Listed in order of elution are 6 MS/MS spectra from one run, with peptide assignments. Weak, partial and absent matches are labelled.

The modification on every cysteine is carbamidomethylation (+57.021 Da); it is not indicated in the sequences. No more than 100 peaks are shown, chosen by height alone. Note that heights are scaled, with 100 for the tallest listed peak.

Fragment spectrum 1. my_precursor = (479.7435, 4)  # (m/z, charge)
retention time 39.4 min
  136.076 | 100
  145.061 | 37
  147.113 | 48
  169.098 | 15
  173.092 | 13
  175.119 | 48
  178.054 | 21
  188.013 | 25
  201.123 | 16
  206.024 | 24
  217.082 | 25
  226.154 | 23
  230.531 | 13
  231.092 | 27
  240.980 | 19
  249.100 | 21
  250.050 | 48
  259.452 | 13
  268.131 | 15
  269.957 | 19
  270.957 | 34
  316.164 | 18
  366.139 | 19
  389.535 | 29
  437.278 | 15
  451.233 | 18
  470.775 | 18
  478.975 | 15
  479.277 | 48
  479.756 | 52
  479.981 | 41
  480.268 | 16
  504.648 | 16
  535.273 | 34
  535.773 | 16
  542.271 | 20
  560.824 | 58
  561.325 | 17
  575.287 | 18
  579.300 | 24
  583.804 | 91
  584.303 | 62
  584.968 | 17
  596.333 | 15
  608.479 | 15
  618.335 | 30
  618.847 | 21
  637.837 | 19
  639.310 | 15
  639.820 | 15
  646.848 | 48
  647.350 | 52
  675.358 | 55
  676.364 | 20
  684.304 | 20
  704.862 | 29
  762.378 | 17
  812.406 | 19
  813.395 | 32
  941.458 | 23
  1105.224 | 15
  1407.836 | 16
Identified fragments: none made
Leading candidate: unknown

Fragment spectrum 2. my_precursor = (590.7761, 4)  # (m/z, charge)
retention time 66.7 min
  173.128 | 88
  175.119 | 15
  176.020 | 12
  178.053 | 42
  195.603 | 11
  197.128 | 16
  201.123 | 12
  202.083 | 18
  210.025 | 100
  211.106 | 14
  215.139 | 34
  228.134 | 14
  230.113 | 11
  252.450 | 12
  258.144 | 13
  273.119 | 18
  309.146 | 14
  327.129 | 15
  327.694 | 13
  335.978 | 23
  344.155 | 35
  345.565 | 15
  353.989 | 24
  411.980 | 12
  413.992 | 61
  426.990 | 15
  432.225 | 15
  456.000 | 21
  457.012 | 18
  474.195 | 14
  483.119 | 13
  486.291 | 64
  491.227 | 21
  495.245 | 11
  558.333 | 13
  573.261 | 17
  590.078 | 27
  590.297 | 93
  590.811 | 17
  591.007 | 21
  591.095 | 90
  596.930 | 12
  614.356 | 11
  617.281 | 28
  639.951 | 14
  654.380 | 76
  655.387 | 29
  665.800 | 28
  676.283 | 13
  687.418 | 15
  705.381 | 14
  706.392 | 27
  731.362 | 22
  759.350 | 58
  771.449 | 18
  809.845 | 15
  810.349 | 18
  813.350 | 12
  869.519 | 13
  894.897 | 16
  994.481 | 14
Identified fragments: 175.12 -> y1 +R, 432.23 -> y4 +AEG, 676.28 -> y6 +ED, 813.35 -> y7 +H, 665.80 -> y12 2+, 809.85 -> y14 2+ +CQ, 894.90 -> y16 2+ +GL, 596.93 -> y16 3+, 639.95 -> y17 3+ +E, 201.12 -> b2 +SI, 344.16 -> y3-NH3, 173.13 -> a2, 810.35 -> y14 2+ isotope
Leading candidate: SIELEGLCQSSQSKHEDAEGR (90%)
Share of listed intensity explained: 19%
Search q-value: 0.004

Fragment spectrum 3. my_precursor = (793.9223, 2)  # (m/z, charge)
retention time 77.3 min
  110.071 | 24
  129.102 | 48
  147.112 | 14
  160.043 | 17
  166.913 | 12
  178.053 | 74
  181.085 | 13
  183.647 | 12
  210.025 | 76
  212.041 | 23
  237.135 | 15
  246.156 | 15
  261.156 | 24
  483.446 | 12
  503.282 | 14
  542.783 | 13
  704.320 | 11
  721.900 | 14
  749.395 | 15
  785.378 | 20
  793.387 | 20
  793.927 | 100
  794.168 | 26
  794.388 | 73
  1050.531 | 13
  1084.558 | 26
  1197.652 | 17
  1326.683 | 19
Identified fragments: 147.11 -> y1 +K, 261.16 -> y2 +N, 503.28 -> y4 +LE, 1084.56 -> b10, 542.78 -> b10 2+, 1197.65 -> b11 +L, 1326.68 -> b12 +E, 129.10 -> y1-H2O, 793.93 -> parent 2+
Leading candidate: ISAERIEAVDLENK (90%)
Share of listed intensity explained: 36%
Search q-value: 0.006

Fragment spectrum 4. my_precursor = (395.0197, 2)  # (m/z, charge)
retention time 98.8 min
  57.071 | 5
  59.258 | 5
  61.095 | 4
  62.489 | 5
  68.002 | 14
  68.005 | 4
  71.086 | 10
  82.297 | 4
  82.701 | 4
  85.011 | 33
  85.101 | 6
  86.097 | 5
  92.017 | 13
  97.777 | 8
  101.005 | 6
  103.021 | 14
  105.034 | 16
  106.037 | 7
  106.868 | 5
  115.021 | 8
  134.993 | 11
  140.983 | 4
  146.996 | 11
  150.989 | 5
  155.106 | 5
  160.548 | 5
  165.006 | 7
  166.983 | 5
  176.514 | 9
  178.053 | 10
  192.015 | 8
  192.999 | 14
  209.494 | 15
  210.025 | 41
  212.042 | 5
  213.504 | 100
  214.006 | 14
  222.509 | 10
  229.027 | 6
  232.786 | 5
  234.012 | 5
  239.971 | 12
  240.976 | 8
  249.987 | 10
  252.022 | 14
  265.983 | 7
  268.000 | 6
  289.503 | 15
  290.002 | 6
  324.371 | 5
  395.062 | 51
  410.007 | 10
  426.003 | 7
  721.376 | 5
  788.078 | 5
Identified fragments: none made
Leading candidate: unknown

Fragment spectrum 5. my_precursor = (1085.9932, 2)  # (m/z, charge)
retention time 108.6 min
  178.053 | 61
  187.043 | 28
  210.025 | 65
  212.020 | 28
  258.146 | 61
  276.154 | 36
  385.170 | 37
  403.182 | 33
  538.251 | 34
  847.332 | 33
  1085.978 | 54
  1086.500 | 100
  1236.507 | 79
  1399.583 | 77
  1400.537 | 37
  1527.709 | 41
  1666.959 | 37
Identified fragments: 276.15 -> y2 +EK, 538.25 -> y4 +FD, 1236.51 -> y10, 403.18 -> b4, 258.15 -> y2-H2O, 385.17 -> b4-H2O
Leading candidate: LSDSIQKYDDGTFYFDEK (90%)
Share of listed intensity explained: 33%
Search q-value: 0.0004

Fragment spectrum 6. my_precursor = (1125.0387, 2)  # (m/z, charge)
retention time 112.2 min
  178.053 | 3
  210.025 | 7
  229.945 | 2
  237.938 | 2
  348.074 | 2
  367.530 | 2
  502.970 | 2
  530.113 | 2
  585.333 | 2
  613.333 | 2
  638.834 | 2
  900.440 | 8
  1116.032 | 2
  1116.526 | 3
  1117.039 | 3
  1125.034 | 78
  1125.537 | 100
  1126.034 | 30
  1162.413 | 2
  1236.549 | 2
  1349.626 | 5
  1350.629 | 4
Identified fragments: none made
Leading candidate: unassigned

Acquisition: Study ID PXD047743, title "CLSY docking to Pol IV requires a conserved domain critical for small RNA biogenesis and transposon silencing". Sample species: Arabidopsis thaliana. The protease here was trypsin. MS/MS acquired on Q Exactive.